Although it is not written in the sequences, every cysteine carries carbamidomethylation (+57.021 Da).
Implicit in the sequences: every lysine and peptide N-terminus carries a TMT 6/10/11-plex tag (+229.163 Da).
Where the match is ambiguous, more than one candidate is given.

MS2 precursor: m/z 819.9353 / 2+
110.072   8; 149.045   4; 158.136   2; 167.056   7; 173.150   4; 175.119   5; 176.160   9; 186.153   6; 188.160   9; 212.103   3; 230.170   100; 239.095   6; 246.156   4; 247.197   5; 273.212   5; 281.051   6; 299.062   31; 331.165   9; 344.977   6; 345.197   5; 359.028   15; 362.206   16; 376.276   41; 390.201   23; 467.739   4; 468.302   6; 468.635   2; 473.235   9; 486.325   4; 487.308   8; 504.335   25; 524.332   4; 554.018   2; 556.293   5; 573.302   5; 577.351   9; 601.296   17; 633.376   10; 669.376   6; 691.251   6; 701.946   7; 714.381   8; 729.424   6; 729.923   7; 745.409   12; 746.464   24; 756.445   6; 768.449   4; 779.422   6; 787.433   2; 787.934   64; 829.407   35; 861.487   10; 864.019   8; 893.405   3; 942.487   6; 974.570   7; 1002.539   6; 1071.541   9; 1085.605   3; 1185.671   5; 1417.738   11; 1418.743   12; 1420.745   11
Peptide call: CM[+15.9949]QLDLEQK
Reliability: 99%
PTMs: oxidation on M2; Formula: C63[13C]8H121N15[15N]2O22S2; Monoisotopic mass: 1637.8523 Da; Error: +2.3 ppm; Explained intensity: 59%; Bonds covered: 7 of 8; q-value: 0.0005; Taxon: Mus musculus; Order not fixed by the main ion series: M2-Q3
Fragment matches: 376.28 [y(1)] | 504.34 [y(2)] | 633.38 [y(3)] | 746.46 [y(4)] | 861.49 [y(5)] | 974.57 [y(6)] | 390.20 [b(1)] | 893.41 [b(5)] | 486.33 [y(2)-H2O] | 487.31 [y(2)-NH3] | 1085.61 [y(7)-NH3] | 1185.67 [y(8)-CH4SO] | 473.24 [b(2)-CH4SO] | 601.30 [b(3)-CH4SO] | 714.38 [b(4)-CH4SO] | 829.41 [b(5)-CH4SO] | 942.49 [b(6)-CH4SO] | 1071.54 [b(7)-CH4SO] | 362.21 [a(1)] | 787.93 [prec-CH4SO++] | 230.17 [tag ion]

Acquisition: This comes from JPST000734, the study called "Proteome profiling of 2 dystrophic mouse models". Species sampled: Mus musculus. The sample: strain: C57BL/6 background; material: tibialis anterior muscle; health: mixed: healthy and Duchenne muscular dystrophy models; time: 80 weeks of age; multiplexed genotypes: wild type, mdx, mdx52 (3 mice each); fraction: IEF fraction 45. Digest: trypsin. These are HCD spectra acquired on Q Exactive.